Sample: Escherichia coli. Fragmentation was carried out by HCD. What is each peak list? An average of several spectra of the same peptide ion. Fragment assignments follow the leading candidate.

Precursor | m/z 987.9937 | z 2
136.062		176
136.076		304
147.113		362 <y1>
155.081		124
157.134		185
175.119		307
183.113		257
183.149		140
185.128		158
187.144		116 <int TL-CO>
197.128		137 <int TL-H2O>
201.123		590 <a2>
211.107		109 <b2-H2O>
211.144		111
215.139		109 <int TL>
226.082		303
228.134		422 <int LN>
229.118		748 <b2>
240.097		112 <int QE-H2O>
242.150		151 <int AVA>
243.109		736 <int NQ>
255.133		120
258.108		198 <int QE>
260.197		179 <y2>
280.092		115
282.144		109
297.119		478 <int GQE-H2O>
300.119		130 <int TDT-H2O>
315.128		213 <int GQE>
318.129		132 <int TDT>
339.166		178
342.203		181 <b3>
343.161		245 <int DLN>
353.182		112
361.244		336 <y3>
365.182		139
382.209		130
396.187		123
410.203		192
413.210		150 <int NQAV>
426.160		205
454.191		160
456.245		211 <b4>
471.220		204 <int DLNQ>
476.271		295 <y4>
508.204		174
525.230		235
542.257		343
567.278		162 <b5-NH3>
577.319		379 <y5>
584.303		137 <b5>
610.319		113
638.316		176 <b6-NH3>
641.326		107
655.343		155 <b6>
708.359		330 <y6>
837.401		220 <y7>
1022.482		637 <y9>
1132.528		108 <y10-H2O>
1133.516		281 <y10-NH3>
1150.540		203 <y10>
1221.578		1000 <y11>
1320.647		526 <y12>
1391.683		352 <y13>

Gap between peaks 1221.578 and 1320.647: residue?
The spacing comes out at 99.069. That corresponds to valine (V), residue mass 99.068.

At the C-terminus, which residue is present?
K, lysine.

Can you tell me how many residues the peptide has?
Length: 18 residues.

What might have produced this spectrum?
IDLNQAVAQGQEMTDTLK, 0.99

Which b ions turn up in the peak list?
b2, b3, b4, b5 and b6.

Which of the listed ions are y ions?
y1, y2, y3, y4, y5, y6, y7, y9, y10, y11, y12 and y13.